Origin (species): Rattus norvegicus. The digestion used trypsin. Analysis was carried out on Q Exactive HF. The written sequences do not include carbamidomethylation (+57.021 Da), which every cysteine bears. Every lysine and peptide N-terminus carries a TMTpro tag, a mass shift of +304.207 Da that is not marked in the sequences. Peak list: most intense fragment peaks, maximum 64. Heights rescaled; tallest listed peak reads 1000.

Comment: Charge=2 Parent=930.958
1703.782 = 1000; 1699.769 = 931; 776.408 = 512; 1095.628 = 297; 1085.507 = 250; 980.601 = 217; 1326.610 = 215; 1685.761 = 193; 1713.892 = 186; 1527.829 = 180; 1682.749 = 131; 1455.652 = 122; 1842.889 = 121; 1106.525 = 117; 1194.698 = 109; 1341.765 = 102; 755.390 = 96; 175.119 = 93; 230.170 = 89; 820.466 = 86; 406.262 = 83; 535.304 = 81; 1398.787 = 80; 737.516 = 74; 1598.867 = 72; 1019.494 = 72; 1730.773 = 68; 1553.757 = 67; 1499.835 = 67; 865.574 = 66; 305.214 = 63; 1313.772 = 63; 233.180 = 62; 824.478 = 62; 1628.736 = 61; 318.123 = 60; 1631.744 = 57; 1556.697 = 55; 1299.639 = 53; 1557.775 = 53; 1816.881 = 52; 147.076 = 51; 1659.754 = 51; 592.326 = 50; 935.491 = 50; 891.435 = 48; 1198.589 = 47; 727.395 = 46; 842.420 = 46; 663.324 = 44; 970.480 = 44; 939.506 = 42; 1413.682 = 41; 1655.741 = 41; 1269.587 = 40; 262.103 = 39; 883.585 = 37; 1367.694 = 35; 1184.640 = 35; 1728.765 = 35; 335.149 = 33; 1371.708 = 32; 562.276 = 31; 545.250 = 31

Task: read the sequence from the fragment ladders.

A precursor at m/z 930.958 with charge 2+ means a neutral mass of 1859.901 Da.

y ladder, read from the C-terminal end, beginning with water plus a proton (19.018):
y1 175.119: +156.101 = R
y2 335.149: +160.030 = C(+57.02)
y4 562.276: +227.127 = a gap (could be A + R, or L/I + N, or Q + V, in either order)
y5 663.324: +101.048 = T
y6 776.408: +113.084 = L/I
y7 891.435: +115.027 = D
y? 1019.494: +128.059 = a gap (could be Q, or A + G, in either order)
y? 1106.525: +87.031 = S
y? 1269.587: +163.062 = Y
y? 1326.610: +57.023 = G
y? 1455.652: +129.042 = E
End of the y ladder to MH+: 405.26 = T with the terminal +304.21

Starting from a proton (1.007), the b series reads from the N-terminus:
b1 406.262: +405.255 = T with the terminal +304.21
b2 535.304: +129.042 = E
b3 592.326: +57.022 = G
b4 755.390: +163.064 = Y
b5 842.420: +87.030 = S
b? 970.480: +128.060 = a gap (could be Q, or A + G, in either order)
b? 1085.507: +115.027 = D
b? 1198.589: +113.082 = L/I
b? 1299.639: +101.050 = T
b? 1413.682: +114.043 = N
(MH+ - H2O) less the final b ion: 429.22 = a gap, not read here

b 1413.682 plus y 335.149 differs from the neutral mass plus two protons by 113.08 = L/I

These steps get as far as TEGYS<128.060>DLTNLCR, leaving the gaps open. I and L are not distinguished.

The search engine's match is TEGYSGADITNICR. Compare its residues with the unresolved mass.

128.060 = GA (calculated 128.059)
Calculated mass 1859.901 Da; observed 1859.901 Da.

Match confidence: 99%
Fragment annotation: 776.408: y6, 1085.507: b8, 1326.610: y12, 1455.652: y13, 1106.525: y10, 755.390: b4, 175.119: y1, 406.262: b1, 535.304: b2, 1019.494: y9, 305.214: cleaved tag, 318.123: y2-NH3, 1299.639: b10, 592.326: b3, 891.435: y7, 1198.589: b9, 727.395: a4, 842.420: b5, 663.324: y5, 970.480: b7, 1413.682: b11, 1269.587: y11, 335.149: y2, 562.276: y4, 545.250: y4-NH3